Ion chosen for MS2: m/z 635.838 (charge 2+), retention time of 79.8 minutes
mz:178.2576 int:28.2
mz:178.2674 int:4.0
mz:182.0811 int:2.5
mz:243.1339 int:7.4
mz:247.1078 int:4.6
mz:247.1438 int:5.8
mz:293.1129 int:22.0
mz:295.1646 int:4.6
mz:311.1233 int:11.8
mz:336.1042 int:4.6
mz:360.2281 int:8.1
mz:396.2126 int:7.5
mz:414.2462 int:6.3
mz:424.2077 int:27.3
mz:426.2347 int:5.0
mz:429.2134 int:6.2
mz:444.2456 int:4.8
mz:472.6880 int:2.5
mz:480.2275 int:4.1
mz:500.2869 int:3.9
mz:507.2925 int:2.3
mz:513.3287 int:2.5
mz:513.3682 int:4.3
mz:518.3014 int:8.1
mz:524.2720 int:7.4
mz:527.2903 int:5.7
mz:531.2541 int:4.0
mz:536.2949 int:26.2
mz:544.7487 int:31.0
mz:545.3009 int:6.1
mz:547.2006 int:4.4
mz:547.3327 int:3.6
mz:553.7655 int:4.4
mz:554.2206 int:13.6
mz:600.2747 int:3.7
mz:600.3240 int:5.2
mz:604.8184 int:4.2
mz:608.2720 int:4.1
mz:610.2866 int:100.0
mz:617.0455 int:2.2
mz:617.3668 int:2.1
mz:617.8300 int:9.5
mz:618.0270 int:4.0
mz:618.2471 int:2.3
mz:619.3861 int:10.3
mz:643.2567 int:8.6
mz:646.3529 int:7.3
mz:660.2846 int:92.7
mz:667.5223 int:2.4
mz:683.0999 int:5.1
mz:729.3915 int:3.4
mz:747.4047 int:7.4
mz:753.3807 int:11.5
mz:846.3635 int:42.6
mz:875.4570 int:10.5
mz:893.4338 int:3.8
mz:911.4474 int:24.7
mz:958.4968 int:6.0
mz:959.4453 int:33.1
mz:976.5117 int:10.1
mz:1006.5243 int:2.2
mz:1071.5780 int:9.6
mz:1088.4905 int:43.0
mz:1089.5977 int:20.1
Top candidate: VFIGTGATGATLY
ID confidence: confident
Modifications: none
Bonds covered: 8 of 12
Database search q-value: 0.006
Organism: Homo sapiens
Residues the ladder does not order: V1-F2, G4-T5, G6-A7, G9-A10
Fragment ions: y_1 (182.0811), b_2 (247.1438), y_2 (295.1646), b_3 (360.2281), y_3 (396.2126), b_5-H2O (500.2869), b_5 (518.3014), y_5 (524.2720), b_7 (646.3529), b_8-H2O (729.3915), b_8 (747.4047), y_8 (753.3807), b_10 (875.4570), y_10-H2O (893.4338), y_10 (911.4474), b_11-H2O (958.4968), b_11 (976.5117), y_11-H2O (1006.5243), b_12-H2O (1071.5780), b_12 (1089.5977)

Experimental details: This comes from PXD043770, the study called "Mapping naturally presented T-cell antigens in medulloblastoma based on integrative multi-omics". The origin of the sample is Homo sapiens. There was no protease digestion in this experiment. MS/MS on Orbitrap Fusion Lumos, fragmentation by CID.